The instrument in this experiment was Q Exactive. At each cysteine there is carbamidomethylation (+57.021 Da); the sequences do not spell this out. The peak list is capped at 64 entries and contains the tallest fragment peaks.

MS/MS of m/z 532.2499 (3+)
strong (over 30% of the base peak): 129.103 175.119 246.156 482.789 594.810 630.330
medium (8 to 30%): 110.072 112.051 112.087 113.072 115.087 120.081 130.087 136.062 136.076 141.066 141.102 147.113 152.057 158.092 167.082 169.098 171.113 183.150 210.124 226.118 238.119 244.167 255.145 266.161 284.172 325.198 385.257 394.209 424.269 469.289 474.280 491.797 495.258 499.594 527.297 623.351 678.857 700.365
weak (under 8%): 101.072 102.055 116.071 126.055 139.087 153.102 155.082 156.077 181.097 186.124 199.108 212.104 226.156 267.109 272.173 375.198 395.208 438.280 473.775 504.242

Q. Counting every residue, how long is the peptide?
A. 14 residues long.

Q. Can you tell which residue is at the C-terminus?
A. Arginine (R)

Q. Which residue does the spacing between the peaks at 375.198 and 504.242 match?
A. A gap of 129.044 fits glutamate (E), residue mass 129.043.

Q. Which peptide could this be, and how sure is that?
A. GT[Phospho]PAGFRQPVEEAR
Match confidence: almost certain, 99%

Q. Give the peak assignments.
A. 101.072 -> Q immonium, 102.055 -> E immonium, 112.087 -> R-NH3 immonium, 120.081 -> F immonium, 141.066 -> b2-H3PO4, 158.092 -> y1-NH3, 175.119 -> y1, 226.118 -> PAG internal, 238.119 -> b3-H3PO4, 246.156 -> y2, 375.198 -> y3, 499.594 -> parent-H3PO4+++, 504.242 -> y4, 594.810 -> y10++, 630.330 -> y11++, 678.857 -> y12++, 700.365 -> y6

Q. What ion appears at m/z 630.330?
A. Identity of m/z 630.330: y11++ - the last 11 residues (AGFRQPVEEAR), charge 2+.

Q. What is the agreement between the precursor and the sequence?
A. -1.4 ppm, based on a calculated m/z of 532.2506.